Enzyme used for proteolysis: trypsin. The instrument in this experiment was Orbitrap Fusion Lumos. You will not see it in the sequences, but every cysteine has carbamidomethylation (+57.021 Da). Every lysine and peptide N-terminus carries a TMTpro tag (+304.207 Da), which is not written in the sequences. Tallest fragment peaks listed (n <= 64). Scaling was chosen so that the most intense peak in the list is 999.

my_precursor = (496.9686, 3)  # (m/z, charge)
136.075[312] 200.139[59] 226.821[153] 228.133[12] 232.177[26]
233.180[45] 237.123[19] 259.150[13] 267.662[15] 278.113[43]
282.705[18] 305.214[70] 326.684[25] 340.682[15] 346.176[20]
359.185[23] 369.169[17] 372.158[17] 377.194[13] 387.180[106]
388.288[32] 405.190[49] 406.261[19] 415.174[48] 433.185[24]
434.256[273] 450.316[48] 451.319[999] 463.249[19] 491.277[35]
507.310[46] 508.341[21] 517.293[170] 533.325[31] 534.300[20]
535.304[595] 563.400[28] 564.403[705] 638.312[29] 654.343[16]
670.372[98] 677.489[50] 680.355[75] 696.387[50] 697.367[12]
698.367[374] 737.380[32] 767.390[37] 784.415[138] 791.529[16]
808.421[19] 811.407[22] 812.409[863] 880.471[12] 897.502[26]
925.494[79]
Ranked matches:
#1 ETYNILK	confident
Molecular formula: C56[13C]14H115N11[15N]4O19 | Theoretical neutral mass: 1487.8845 Da | Mass error: -0.3 ppm | Matched intensity: 82% | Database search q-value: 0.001 | Neutral mass: 1487.884 Da
Assigned peaks: 136.075 imm. Y | 200.139 NI-CO internal | 228.133 NI internal | 278.113 YN internal | 282.705 y2++ | 305.214 intact tag | 406.261 a1+ | 434.256 b1+ | 451.319 y1+ | 507.310 a2+ | 517.293 b2-H2O+ | 535.304 b2+ | 564.403 y2+ | 670.372 a3+ | 677.489 y3+ | 680.355 b3-H2O+ | 698.367 b3+ | 784.415 a4+ | 791.529 y4+ | 812.409 b4+ | 897.502 a5+ | 925.494 b5+